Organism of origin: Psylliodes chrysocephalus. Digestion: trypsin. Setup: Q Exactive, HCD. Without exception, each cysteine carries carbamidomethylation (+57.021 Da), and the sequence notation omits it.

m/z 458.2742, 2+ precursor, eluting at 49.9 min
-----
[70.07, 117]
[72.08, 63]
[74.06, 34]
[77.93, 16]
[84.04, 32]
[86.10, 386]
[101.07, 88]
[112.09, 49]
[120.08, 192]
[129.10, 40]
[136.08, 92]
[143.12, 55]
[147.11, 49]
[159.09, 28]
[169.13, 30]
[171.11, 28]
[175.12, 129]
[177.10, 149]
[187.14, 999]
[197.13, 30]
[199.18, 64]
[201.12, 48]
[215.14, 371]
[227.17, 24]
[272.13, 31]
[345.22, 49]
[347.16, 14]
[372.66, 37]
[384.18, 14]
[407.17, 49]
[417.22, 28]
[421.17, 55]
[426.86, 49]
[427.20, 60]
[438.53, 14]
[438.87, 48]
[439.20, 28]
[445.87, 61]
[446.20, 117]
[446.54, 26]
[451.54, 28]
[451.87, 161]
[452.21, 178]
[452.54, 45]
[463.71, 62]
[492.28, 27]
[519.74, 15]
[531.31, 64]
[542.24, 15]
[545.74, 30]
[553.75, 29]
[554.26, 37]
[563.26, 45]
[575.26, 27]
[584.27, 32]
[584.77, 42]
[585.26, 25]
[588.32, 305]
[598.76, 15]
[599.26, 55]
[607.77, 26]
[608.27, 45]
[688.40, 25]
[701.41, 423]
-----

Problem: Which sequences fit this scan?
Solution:
  TLLGWGIR [firm]

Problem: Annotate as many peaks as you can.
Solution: 74.06 a1 | 86.10 imm. L/I | 112.09 imm. R-NH3 | 143.12 internal-LG-CO | 159.09 imm. W | 171.11 internal-LG | 175.12 y1 | 187.14 a2 | 197.13 b2-H2O | 199.18 internal-LL-CO | 215.14 b2 | 227.17 internal-LL | 345.22 y3 | 531.31 y4 | 588.32 y5 | 701.41 y6

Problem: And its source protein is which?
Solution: Ubiquitin-like modifier-activating enzyme ATG7 (PSYICH_LOCUS1482, A0A9P0G7F2), residues 361 to 368.

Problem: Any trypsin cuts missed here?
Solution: None were missed.

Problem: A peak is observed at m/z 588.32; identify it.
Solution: The signal at m/z 588.32 is annotated y5: the last 5 residues (GWGIR), charge 1+.